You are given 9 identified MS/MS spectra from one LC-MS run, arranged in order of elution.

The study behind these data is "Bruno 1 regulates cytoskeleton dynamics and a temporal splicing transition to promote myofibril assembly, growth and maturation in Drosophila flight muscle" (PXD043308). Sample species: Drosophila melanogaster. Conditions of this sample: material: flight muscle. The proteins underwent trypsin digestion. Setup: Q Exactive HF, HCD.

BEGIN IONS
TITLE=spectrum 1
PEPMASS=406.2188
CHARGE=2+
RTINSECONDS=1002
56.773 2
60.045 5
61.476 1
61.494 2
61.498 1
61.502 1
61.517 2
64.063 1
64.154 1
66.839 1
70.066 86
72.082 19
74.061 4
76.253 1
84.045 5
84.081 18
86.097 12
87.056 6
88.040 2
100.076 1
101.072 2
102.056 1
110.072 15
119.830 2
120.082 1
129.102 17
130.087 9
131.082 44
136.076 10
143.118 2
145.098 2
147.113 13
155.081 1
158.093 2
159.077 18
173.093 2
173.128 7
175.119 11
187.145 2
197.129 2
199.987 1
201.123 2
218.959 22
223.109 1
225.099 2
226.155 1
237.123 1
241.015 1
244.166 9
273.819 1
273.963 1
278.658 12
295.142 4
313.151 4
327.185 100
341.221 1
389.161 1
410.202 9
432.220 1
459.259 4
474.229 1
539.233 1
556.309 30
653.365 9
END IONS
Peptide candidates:
1) SAPPSQPK 99%
Calculated mass: 810.4236 Da | Bond coverage: 5 of 7 | Observed mass: 810.423 Da | Order not shown by the fragments: S1-A2, S5-Q6
Peak annotations: 327.185 = y6(2+); 70.066 = immonium P; 131.082 = a2; 556.309 = y5; 84.081 = immonium K-17; 159.077 = b2; 129.102 = y1-18; 147.113 = y1; 278.658 = y5(2+); 244.166 = y2; 130.087 = y1-17; 653.365 = y6; 410.202 = PPSQ internal; 84.045 = immonium Q-17; 60.045 = a1; 313.151 = PSQ internal; 295.142 = PSQ-18 internal; 459.259 = y4; 101.072 = immonium Q; 226.155 = y2-18

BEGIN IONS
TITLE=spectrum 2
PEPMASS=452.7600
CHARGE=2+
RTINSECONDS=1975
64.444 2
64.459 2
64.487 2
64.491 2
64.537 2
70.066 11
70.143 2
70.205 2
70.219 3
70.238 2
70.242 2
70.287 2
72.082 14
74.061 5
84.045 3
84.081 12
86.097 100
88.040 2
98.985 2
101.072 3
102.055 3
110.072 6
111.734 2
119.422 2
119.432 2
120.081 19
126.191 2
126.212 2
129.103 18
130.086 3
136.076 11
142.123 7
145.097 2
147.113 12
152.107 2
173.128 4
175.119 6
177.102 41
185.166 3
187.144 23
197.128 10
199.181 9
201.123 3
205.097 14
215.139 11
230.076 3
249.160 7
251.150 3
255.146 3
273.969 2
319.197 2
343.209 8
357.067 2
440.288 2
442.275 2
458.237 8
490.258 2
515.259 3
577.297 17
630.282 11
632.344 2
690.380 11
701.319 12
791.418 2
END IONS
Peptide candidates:
1) LTLSGNTAK 99%
Calculated mass: 903.5025 Da | Bond coverage: 6 of 8 | Observed mass: 903.505 Da | Order not shown by the fragments: G5-N6, T7-A8
Peak annotations: 86.097 = immonium L/I; 187.144 = a2; 129.103 = y1-18; 577.297 = y6; 147.113 = y1; 84.081 = immonium K-17; 215.139 = b2; 690.380 = y7; 197.128 = b2-18; 74.061 = immonium T; 201.123 = y2-17; 130.086 = y1-17; 490.258 = y5; 791.418 = y8; 319.197 = y3

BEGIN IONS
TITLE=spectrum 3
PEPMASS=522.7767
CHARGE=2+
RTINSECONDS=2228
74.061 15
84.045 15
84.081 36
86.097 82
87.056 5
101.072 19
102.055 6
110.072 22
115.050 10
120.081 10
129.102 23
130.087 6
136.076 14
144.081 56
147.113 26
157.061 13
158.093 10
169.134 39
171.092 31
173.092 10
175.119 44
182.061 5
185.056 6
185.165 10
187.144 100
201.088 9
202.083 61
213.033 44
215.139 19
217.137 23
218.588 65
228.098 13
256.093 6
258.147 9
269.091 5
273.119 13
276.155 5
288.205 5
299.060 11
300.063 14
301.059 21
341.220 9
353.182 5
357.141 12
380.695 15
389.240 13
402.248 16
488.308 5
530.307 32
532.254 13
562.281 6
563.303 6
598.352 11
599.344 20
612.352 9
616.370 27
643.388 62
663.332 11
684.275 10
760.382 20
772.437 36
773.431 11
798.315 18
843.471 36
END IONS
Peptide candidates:
1) SNAELQNIR 99%
Calculated mass: 1043.5360 Da | Bond coverage: 7 of 8 | Observed mass: 1043.539 Da | Order not shown by the fragments: S1-N2
Peak annotations: 86.097 = immonium L/I; 643.388 = y5; 202.083 = b2; 175.119 = y1; 843.471 = y7; 772.437 = y6; 530.307 = y4; 101.072 = immonium Q; 402.248 = y3; 84.045 = immonium E-18; 273.119 = b3; 158.093 = y1-17; 256.093 = b3-17; 185.056 = b2-17; 102.055 = immonium E; 87.056 = immonium N; 288.205 = y2

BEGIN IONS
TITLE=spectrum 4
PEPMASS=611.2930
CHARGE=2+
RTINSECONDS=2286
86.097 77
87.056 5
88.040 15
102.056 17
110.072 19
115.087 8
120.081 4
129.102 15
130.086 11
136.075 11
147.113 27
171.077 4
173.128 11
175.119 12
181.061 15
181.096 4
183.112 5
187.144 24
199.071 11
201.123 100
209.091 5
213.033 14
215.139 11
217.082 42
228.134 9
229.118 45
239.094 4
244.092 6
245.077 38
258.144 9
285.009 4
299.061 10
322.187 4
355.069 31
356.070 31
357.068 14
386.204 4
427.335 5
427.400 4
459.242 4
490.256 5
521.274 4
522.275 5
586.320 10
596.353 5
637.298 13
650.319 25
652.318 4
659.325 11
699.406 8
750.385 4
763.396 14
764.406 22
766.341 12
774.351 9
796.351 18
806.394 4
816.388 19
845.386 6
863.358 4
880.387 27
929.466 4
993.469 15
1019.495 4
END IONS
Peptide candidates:
1) DLLNEM[Oxidation]SQQK 99%
Calculated mass: 1220.5707 Da | Bond coverage: 5 of 9 | Observed mass: 1220.571 Da | Order not shown by the fragments: D1-L2, M6-Q9
Peak annotations: 201.123 = a2; 86.097 = immonium L/I; 229.118 = b2; 147.113 = y1; 880.387 = y7; 816.388 = y7-64; 102.056 = immonium E; 88.040 = a1; 129.102 = y1-18; 993.469 = y8; 637.298 = y5; 766.341 = y6; 130.086 = y1-17; 258.144 = y2-17; 87.056 = immonium N; 929.466 = y8-64; 863.358 = y7-17; 386.204 = y3-17

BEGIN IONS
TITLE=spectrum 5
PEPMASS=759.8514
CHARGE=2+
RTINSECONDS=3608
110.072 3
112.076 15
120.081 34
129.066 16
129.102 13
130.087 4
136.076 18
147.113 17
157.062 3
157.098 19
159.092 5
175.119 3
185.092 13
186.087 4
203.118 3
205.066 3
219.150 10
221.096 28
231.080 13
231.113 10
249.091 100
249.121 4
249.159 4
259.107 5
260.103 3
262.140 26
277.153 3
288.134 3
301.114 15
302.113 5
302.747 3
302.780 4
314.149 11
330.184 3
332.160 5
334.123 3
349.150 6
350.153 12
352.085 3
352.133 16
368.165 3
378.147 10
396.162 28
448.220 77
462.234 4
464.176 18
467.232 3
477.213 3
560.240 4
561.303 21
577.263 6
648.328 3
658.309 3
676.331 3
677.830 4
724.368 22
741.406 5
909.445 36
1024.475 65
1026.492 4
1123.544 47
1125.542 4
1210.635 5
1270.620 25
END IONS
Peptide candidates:
1) M[Oxidation]TFVDGQYIWDK 99%
Calculated mass: 1517.6861 Da | Bond coverage: 9 of 11 | Observed mass: 1517.688 Da | Order not shown by the fragments: M1-T2, G6-Q7
Peak annotations: 249.091 = b2; 448.220 = y3; 1024.475 = y8; 1123.544 = y9; 909.445 = y7; 120.081 = immonium F; 396.162 = b3; 221.096 = a2; 262.140 = y2; 1270.620 = y10; 724.368 = y5; 561.303 = y4; 136.076 = immonium Y; 464.176 = DGQY internal; 147.113 = y1; 301.114 = DGQ internal; 185.092 = b2-64; 231.080 = b2-18; 129.102 = y1-18; 378.147 = b3-18; 349.150 = GQY internal; 159.092 = immonium W; 302.113 = WD internal; 332.160 = b3-64; 130.087 = y1-17; 186.087 = GQ internal; 249.159 = YI-28 internal; 462.234 = GQYI internal; 277.153 = YI internal; 477.213 = b4-18; 368.165 = a3

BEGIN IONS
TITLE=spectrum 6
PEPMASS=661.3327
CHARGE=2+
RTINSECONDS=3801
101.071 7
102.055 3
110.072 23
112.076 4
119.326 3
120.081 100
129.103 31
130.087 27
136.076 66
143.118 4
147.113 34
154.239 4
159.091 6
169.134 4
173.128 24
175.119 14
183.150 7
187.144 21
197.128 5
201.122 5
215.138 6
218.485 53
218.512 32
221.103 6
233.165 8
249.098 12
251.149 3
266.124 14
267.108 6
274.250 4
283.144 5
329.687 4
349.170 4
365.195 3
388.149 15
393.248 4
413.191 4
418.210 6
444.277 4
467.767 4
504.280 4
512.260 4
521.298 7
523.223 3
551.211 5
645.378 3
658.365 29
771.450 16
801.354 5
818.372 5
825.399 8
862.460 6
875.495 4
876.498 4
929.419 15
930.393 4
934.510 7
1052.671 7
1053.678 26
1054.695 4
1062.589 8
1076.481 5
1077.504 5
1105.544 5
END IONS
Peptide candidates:
1) [Gln->pyro-Glu]-QEFYLHQFVK 99%
Calculated mass: 1320.6503 Da | Bond coverage: 7 of 9 | Observed mass: 1320.651 Da | Order not shown by the fragments: Q1-F3
Peak annotations: 120.081 = immonium F; 136.076 = immonium Y; 147.113 = y1; 129.103 = y1-18; 658.365 = y5; 130.087 = y1-17; 110.072 = immonium H; 771.450 = y6; 388.149 = b3; 929.419 = b7; 266.124 = HQ internal; 934.510 = y7; 101.071 = immonium Q; 801.354 = b6; 551.211 = b4; 1076.481 = b8; 512.260 = HQFV internal; 504.280 = y4-17; 329.687 = y5(2+); 393.248 = y3; 413.191 = HQF internal; 102.055 = immonium E; 251.149 = LH internal

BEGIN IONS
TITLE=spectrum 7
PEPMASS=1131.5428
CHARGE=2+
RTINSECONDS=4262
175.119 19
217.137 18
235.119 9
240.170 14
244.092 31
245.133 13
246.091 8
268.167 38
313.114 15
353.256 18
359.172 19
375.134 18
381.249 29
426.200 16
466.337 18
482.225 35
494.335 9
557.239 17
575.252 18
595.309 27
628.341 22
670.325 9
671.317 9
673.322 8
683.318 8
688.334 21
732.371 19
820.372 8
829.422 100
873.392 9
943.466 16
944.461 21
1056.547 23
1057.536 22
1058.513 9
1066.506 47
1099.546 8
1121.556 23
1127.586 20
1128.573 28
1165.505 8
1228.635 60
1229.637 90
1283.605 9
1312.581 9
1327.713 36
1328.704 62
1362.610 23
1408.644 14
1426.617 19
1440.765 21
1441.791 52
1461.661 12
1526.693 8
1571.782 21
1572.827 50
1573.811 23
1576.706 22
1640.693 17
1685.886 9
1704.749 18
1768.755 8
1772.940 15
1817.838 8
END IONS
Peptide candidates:
1) GPILLQDVNFLDEM[Oxidation]SHFDR 90%
Calculated mass: 2261.0787 Da | Bond coverage: 8 of 18 | Observed mass: 2261.071 Da | Order not shown by the fragments: G1-I3, D7-V8, L11-D18
Peak annotations: 268.167 = b3; 381.249 = b4; 1362.610 = y11-64; 1576.706 = y13-64; 175.119 = y1; 1426.617 = y11; 466.337 = a5; 353.256 = a4; 557.239 = y4-17; 1640.693 = y13; 240.170 = a3; 1312.581 = y10; 494.335 = b5; 873.392 = y7-64; 1768.755 = y14; 1165.505 = y9; 1099.546 = parent-64(2+)

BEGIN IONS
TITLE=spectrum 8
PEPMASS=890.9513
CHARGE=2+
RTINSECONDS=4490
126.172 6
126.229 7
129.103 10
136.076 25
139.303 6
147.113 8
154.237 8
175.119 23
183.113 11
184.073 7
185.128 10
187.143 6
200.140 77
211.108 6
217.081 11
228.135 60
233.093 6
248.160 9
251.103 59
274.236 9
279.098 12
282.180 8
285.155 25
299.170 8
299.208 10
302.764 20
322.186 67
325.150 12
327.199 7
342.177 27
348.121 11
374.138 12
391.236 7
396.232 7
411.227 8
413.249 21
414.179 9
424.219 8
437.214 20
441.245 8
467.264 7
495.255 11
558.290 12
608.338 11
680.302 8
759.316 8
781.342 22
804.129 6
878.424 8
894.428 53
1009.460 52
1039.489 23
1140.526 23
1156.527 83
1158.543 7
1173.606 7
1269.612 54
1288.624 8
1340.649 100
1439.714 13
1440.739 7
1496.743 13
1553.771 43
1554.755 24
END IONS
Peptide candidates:
1) NLGGVALFDLTQDDFR 99%
Calculated mass: 1779.8792 Da | Bond coverage: 13 of 15 | Observed mass: 1779.888 Da | Order not shown by the fragments: N1-L2, Q12-D13
Peak annotations: 1340.649 = y11; 1156.527 = y9; 200.140 = a2; 322.186 = y2; 228.135 = b2; 1269.612 = y10; 894.428 = y7; 1009.460 = y8; 1553.771 = y14; 342.177 = b4; 285.155 = b3; 175.119 = y1; 781.342 = y6; 413.249 = a5; 437.214 = y3; 1496.743 = y13; 1439.714 = y12; 325.150 = b4-17; 495.255 = b6-17; 608.338 = b7-17; 185.128 = AL internal; 680.302 = y5; 441.245 = b5; 424.219 = b5-17; 211.108 = b2-17

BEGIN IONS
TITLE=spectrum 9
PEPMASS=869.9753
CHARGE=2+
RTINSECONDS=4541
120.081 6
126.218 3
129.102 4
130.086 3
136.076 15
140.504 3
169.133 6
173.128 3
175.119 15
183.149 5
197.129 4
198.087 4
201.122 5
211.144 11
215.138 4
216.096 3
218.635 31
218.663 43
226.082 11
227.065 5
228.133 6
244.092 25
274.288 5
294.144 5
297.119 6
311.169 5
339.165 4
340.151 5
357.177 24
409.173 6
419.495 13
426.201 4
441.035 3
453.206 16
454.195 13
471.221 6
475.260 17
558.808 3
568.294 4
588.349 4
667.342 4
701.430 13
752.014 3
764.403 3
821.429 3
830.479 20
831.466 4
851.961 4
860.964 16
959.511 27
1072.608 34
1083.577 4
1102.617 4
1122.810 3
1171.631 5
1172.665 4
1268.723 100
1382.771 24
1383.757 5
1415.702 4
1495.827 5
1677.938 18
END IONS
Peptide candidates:
1) QDLNPVLEELIAQTR 99%
Calculated mass: 1737.9261 Da | Bond coverage: 10 of 14 | Observed mass: 1737.936 Da | Order not shown by the fragments: Q1-D2, P5-V6, A12-T14
Peak annotations: 1268.723 = y11; 1072.608 = y9; 959.511 = y8; 244.092 = b2; 1382.771 = y12; 357.177 = b3; 830.479 = y7; 475.260 = y4; 453.206 = b4-18; 860.964 = parent-18(2+); 175.119 = y1; 454.195 = b4-17; 701.430 = y6; 226.082 = b2-18; 169.133 = PV-28 internal; 228.133 = LN internal; 471.221 = b4; 1495.827 = y13; 311.169 = NPV internal; 227.065 = b2-17; 340.151 = b3-17; 588.349 = y5; 667.342 = b6; 197.129 = PV internal; 339.165 = b3-18; 568.294 = PVLEE internal; 216.096 = a2